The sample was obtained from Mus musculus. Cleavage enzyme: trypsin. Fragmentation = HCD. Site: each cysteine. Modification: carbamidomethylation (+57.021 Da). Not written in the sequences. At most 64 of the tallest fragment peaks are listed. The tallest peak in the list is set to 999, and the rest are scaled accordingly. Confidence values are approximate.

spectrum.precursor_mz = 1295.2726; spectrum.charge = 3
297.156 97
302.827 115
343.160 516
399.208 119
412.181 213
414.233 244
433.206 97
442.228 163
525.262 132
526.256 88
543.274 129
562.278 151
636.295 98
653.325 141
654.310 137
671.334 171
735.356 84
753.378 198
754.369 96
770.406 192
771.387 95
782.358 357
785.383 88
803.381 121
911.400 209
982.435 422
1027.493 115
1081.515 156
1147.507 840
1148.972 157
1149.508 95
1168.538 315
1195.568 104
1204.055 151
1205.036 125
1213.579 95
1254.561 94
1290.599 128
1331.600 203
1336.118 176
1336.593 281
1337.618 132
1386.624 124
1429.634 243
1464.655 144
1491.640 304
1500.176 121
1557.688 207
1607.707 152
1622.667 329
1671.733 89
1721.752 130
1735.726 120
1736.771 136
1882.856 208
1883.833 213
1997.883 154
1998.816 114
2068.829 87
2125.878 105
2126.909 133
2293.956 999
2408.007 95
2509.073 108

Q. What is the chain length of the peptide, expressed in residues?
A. Residues: 35.

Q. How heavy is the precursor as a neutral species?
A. 3882.796 Da. Working: subtract the proton mass 1.00728 from the m/z, then multiply by 3.

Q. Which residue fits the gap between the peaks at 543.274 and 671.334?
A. gap=128.060; residue=glutamine (Q); residue mass=128.059

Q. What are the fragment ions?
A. [(399.208, "y3"), (562.278, "y4"), (782.358, "y6"), (911.400, "y7"), (982.435, "y8"), (1081.515, "y9"), (1168.538, "y10"), (1331.600, "y11"), (1491.640, "y12"), (1622.667, "y13"), (1735.726, "y14"), (1882.856, "y15"), (1997.883, "y16"), (2125.878, "y18"), (2293.956, "y20"), (1147.507, "y20(2+)"), (1204.055, "y21(2+)"), (1254.561, "y22(2+)"), (1336.118, "y23(2+)"), (1464.655, "y26(2+)"), (1500.176, "y27(2+)"), (1557.688, "y28(2+)"), (343.160, "b3"), (442.228, "b4"), (543.274, "b5"), (671.334, "b6"), (770.406, "b7"), (1027.493, "b10"), (525.262, "b5-H2O"), (526.256, "b5-NH3"), (653.325, "b6-H2O"), (654.310, "b6-NH3"), (753.378, "b7-NH3"), (414.233, "a4"), (297.156, "PAGA internal"), (412.181, "PAGAD internal")]

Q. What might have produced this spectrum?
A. {"LDNVTQVDAASVYTLPAGADFLMCYSVAEGYYSHR": "99%"}

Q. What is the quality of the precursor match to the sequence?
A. Compared with the calculated m/z (1295.2696), the error amounts to +2.3 ppm.

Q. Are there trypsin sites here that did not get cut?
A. None were missed.

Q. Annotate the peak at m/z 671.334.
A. The annotation at m/z 671.334 is b6, which stands for the first 6 residues (LDNVTQ), charge 1+.